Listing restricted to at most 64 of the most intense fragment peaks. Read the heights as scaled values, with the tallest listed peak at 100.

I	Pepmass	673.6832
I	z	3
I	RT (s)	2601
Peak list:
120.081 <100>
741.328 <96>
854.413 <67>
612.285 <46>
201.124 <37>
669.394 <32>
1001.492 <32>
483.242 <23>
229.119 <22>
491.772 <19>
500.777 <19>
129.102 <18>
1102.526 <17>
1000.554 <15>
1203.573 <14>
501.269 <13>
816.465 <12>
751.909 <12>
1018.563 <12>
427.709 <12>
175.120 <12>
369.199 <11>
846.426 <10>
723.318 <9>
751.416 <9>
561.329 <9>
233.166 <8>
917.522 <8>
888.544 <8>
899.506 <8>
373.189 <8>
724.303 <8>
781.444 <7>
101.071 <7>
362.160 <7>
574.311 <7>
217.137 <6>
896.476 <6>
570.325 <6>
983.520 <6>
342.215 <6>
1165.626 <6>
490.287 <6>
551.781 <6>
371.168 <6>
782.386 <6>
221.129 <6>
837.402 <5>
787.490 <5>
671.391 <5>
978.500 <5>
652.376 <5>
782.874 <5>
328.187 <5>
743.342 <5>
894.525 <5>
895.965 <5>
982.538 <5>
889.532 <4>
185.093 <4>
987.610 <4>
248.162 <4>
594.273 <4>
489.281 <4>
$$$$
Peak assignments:
mz,ion
120.081,imm F
175.120,y1
201.124,a2
229.119,b2
328.187,b3
342.215,internal VKN
362.160,y6-H2O++
369.199,y3
371.168,y6++
427.709,y7++
483.242,y4
489.281,internal KNVF
500.777,b9-H2O++
501.269,b9-NH3++
570.325,b5
574.311,b10-H2O++
594.273,y5-H2O
612.285,y5
669.394,b6
723.318,y6-H2O
724.303,y6-NH3
741.328,y6
782.386,y13++
816.465,b7
846.426,y14++
854.413,y7
895.965,y15++
899.506,b8-H2O
1000.554,b9-H2O
1001.492,y8
1018.563,b9
1102.526,y9
1165.626,b10
1203.573,y10
Match: DIVKNVFTTFLEENGHR
ID confidence: 0.99
Next best: none close
Formula: C90H139N25O28
Theoretical neutral mass: 2018.0221 Da
Mass error: +2.8 ppm
Share of listed intensity explained: 76%
Bonds covered: 14 of 16
Taxon: Cellulophaga lytica
Peptide ends: one end was not made by the enzyme
Residues whose order the peaks leave open: D1-I2, G15-H16

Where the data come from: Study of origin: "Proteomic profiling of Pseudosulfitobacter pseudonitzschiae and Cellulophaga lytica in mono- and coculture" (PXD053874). Organisms in this study: Cellulophaga lytica and Pseudosulfitobacter pseudonitzschiae. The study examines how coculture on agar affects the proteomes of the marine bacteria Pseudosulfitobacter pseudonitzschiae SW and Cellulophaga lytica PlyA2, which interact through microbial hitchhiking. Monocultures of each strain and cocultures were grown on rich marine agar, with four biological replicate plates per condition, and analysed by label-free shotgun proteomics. Proteolysis: trypsin. Spectra were recorded on Orbitrap Exploris 480 using HCD fragmentation.